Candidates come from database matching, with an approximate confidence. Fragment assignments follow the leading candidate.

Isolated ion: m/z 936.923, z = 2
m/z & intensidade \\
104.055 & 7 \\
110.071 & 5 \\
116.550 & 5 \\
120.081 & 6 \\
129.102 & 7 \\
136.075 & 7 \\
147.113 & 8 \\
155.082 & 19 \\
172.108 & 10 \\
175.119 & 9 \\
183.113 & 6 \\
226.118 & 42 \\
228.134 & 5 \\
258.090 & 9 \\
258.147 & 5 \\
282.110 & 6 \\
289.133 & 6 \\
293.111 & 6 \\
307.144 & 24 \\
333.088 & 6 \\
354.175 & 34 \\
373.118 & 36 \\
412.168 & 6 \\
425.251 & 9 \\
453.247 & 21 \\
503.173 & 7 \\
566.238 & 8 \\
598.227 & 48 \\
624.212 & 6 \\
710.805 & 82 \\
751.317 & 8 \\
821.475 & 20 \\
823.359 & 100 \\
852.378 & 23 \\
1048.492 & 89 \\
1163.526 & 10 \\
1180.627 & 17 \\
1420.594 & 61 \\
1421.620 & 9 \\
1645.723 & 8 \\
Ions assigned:
147.113 y(1)
307.144 y(2)
566.238 y(4)
751.317 y(6)
852.378 y(7)
1048.492 y(9)
1163.526 y(10)
1420.594 y(12)
710.805 y(12)(2+)
1645.723 y(15)
823.359 y(15)(2+)
228.134 b(3)
453.247 b(6)
129.102 y(1)-H2O
289.133 y(2)-H2O
425.251 a(6)
155.082 internal-PG
226.118 internal-PGA
258.090 internal-PC[+57.0215]
258.147 internal-VTG
373.118 internal-PC[+57.0215]D
598.227 internal-PGAPC[+57.0215]D
Assignment: GAVPGAPC[+57.0215]DPVTGQC[+57.0215]VC[+57.0215]K
Match confidence: 0.99
Mods: carbamidomethylation on C8, carbamidomethylation on C15 and carbamidomethylation on C17
Molecular formula: C76H125N23O26S3
Calculated monoisotopic mass: 1871.8328 Da
Share of listed intensity explained: 78%
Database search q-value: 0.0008
Neutral mass: 1871.831 Da
Specificity: one end was not made by the enzyme
Order not fixed by the main ion series: G1-V3, P4-A6, P7-C8, P10-V11, G13-Q14, C15-V16

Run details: Organism(s): Homo sapiens. Sample details: material: tumor tissue; clinical group: adamantinomatous craniopharyngioma. enzyme=trypsin. Spectra from Q Exactive Plus, fragmentation method HCD.